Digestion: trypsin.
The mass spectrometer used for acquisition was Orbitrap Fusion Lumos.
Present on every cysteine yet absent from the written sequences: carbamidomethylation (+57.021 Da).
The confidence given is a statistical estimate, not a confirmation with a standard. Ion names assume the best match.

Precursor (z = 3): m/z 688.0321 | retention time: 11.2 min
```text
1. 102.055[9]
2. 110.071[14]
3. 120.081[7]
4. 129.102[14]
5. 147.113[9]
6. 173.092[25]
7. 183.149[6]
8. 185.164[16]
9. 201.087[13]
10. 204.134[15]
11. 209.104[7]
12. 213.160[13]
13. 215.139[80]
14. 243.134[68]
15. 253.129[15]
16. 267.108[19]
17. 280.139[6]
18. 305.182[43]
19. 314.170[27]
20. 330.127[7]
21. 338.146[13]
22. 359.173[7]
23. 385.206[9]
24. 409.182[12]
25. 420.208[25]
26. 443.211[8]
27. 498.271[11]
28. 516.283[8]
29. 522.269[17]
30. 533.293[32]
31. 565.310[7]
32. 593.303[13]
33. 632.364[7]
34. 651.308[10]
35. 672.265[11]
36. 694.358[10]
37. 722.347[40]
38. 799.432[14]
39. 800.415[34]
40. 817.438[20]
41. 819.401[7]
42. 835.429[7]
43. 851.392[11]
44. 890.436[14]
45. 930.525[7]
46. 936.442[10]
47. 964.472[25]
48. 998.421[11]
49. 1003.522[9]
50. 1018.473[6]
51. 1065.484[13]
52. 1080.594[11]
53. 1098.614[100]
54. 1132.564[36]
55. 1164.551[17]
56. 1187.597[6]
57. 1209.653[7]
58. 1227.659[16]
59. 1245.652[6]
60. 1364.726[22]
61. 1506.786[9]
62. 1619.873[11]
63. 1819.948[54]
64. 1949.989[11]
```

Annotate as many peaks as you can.
147.11 y1+ +K, 204.13 y2+ +G, 305.18 y3+ +T, 420.21 y4+ +D, 533.29 y5+ +L, 632.36 y6+ +V, 817.44 y8+ +QG, 930.53 y9+ +I, 1098.61 y11+ +PA, 1227.66 y12+ +E, 1364.73 y13+ +H, 1506.79 y15+ +AA, 1619.87 y16+ +L, 1819.95 y18+ +AE, 243.13 b2+ +LE, 314.17 b3+ +A, 443.21 b4+ +E, 835.43 b8+, 964.47 b9+ +E, 1132.56 b11+ +PA, 1245.65 b12+ +I, 129.10 y1-H2O+, 799.43 y8-H2O+, 800.42 y8-NH3+, 1080.59 y11-H2O+, 1209.65 y12-H2O+, 215.14 a2+, 173.09 internal EA-CO, 185.16 internal VL-CO, 201.09 internal EA, 209.10 internal AH, 213.16 internal VL, 267.11 internal HE, 280.14 internal AAH, 330.13 internal EAE, 338.15 internal AHE, 385.21 internal AELA, 409.18 internal AAHE, 102.06 imm. E, 110.07 imm. H

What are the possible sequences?
LEAELAAHEPAIQGVLDTGK (high)

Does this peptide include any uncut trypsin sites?
There are none.

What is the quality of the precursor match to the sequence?
The theoretical m/z is 688.0320, which gives an error of +0.1 ppm.